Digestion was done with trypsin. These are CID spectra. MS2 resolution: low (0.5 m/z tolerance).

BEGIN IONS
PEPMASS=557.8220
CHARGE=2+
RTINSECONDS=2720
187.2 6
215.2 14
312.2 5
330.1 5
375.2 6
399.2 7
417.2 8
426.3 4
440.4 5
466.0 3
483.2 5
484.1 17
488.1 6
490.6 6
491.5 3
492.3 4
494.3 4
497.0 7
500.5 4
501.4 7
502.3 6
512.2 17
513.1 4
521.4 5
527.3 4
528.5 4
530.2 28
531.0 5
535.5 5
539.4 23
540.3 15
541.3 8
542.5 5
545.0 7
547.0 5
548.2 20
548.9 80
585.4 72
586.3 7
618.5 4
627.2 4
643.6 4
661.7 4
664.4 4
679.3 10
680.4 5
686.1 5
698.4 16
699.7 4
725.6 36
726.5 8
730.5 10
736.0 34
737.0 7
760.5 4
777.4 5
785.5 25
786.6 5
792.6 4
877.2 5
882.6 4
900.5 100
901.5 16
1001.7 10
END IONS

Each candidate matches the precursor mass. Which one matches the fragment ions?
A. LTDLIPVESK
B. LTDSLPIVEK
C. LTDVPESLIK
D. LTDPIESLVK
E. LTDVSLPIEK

LTDSLPIVEK (B). Matches among the b and y ions: 6 for A, 13 for B, 7 for C, 7 for D and 8 for E.

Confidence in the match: 99%
Annotated peaks:
900.5 y8
548.9 prec-H2O++
585.4 y5
530.2 b5
785.5 y7
901.5 y8 M+1
698.4 y6
215.2 b2
1001.7 y9
417.2 b4
501.4 y9++
586.3 y5 M+1
399.2 b4-H2O
375.2 y3
187.2 a2
312.2 b3-H2O
531.0 b5 M+1
786.6 y7 M+1
330.1 b3